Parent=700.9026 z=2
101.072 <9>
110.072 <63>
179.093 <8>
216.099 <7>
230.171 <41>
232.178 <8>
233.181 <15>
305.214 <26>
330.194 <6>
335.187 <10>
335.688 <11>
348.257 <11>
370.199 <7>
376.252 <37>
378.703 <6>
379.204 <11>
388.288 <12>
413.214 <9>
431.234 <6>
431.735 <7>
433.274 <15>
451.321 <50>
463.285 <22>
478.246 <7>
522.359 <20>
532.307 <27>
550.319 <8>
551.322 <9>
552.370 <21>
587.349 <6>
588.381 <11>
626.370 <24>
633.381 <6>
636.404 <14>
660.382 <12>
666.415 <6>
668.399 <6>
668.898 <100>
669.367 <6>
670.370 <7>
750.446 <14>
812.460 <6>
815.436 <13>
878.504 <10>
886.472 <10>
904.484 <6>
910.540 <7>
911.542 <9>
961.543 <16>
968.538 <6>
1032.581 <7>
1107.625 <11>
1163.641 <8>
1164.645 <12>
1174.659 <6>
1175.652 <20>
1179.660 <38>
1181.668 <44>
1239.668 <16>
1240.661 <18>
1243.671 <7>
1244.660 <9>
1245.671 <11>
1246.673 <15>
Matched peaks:
- 101.072: Imm-Q
- 305.214: cleaved tag
- 433.274: b1
- 451.321: y1
- 522.359: y2
- 666.415: y4
- 968.538: y7
Putative peptide: (+304.21)-QSTNSGAK(+304.21)
Reliability: fair
Not ruled out: (+304.21)-AM(+15.99)QNNAK(+304.21) - speculative

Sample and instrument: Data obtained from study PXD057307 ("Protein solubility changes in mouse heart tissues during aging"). Sampled organism(s): Mus musculus. The sample: material: heart tissue; fraction: 31. The protease used was trypsin. The fragmentation method was HCD, and the measurements were made on Q Exactive HF.